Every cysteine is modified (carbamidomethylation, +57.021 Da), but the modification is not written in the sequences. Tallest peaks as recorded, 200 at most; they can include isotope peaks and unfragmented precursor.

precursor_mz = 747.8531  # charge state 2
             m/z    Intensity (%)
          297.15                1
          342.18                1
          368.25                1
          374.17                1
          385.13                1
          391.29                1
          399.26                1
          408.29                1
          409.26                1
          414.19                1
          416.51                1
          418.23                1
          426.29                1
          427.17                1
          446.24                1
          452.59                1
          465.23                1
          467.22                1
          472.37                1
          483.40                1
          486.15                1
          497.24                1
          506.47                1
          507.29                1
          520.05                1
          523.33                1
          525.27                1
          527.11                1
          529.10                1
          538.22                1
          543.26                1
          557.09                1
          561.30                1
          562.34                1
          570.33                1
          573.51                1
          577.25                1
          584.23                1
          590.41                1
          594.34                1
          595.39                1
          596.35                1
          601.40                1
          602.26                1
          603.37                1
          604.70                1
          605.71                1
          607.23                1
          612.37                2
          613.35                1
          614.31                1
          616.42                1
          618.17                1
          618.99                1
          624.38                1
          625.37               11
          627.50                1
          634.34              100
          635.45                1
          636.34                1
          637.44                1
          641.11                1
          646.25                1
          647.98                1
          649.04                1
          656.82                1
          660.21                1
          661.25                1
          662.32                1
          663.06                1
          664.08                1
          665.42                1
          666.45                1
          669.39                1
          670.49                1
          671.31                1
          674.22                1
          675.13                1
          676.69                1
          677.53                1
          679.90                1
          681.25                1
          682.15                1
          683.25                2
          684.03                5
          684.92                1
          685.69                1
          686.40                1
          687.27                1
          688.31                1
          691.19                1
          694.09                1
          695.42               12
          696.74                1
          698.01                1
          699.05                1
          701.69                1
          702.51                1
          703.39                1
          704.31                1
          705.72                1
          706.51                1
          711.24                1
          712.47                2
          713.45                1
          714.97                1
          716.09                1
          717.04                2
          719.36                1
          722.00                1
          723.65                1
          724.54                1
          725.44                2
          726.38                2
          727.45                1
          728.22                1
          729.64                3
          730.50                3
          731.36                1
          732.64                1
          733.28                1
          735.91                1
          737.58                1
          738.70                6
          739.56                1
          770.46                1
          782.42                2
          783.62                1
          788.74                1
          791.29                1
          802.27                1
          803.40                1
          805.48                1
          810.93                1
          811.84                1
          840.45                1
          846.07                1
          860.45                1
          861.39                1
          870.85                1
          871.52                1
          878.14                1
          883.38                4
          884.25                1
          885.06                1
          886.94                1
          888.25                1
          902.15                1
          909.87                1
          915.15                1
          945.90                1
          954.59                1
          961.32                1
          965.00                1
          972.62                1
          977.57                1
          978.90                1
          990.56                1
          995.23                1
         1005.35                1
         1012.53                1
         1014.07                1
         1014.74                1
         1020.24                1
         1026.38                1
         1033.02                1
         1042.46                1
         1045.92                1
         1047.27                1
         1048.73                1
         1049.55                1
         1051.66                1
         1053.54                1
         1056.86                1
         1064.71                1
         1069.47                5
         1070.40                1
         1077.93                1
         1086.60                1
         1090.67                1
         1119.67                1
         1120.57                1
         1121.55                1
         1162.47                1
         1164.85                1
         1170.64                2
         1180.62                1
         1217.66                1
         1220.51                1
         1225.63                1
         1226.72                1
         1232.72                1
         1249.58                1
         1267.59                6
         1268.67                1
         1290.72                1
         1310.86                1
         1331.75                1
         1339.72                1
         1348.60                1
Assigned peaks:
mz,ion
883.38,y8
1267.59,y12
634.34,y12++
684.03,y13++ +V
612.37,b7
625.37,y12-H2O++
695.42,b8-H2O
613.35,b7 M+1
884.25,y8 M+1
1268.67,y12 M+1
Top hit: AGVPTGETGTTNMMK
How sure: near certain
Modified residues: none | Calculated mass: 1493.6854 Da | Mass error: +4.2 ppm | Bonds covered: 3 of 14 | Source protein: Pyruvate kinase (pyk, Q99TG5) | Position in protein: 454-468 | Organism: Staphylococcus aureus | Specificity: one end was not made by the enzyme | Residues whose order the peaks leave open: A1-G2, P4-E7, T8-K15

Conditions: The material is from Staphylococcus aureus subsp. aureus str. Newman. The sample: strain: Newman; material: cells; medium: chemically defined medium without methionine; treatment: methionine addition after methionine deprivation; dose: 10 mM methionine; time: 240 min after methionine addition; method: Orbitrap Elite, label-free. Proteins were cut into peptides with trypsin. Fragmented using CID. Fragment masses are of low resolution, good to about 0.5 m/z.